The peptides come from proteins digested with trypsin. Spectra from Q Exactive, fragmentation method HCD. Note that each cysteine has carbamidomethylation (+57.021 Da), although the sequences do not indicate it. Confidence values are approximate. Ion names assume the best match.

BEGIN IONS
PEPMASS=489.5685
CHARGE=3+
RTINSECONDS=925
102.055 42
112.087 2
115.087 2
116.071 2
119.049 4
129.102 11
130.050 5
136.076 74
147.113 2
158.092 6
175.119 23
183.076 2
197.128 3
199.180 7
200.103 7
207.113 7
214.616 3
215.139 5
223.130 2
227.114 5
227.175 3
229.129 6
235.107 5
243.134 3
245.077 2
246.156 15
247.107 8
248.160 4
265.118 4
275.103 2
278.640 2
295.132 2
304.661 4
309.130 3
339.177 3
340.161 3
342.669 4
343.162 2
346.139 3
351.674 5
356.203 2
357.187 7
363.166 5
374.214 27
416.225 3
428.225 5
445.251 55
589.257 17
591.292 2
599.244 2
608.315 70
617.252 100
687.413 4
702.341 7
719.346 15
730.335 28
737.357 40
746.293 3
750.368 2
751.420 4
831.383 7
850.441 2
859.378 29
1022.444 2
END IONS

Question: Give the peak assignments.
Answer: 175.119 [y1 +R]; 246.156 [y2 +A]; 374.214 [y3 +Q]; 445.251 [y4 +A]; 223.130 [y4²⁺]; 608.315 [y5 +Y]; 304.661 [y5²⁺]; 737.357 [y6 +E]; 850.441 [y7 +I]; 617.252 [b5]; 309.130 [b5²⁺]; 730.335 [b6 +I]; 859.378 [b7 +E]; 1022.444 [b8 +Y]; 158.092 [y1-NH3]; 229.129 [y2-NH3]; 356.203 [y3-H2O]; 357.187 [y3-NH3]; 428.225 [y4-NH3]; 214.616 [y4-NH3²⁺]; 591.292 [y5-NH3]; 719.346 [y6-H2O]; 227.114 [b2-NH3]; 599.244 [b5-H2O]; 589.257 [a5]; 702.341 [a6]; 831.383 [a7]; 200.103 [internal-AQ]; 207.113 [internal-YA-CO]; 215.139 [internal-EI-CO]; 235.107 [internal-YA]; 243.134 [internal-EI]; 245.077 [internal-ED]; 363.166 [internal-YAQ]; 102.055 [E immonium]; 112.087 [R-NH3 immonium]; 136.076 [Y immonium]

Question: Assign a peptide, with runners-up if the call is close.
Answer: SREDEIEYAQAR, probability 99%

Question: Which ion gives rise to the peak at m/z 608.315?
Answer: That peak, m/z 608.315, is y5: the last 5 residues (YAQAR), charge 1+.

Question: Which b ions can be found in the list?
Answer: b5, b6, b7 and b8.

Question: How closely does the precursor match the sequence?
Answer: We calculate m/z 489.5672, so the error is +2.7 ppm.

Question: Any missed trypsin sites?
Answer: Number missed: 1, directly after R2.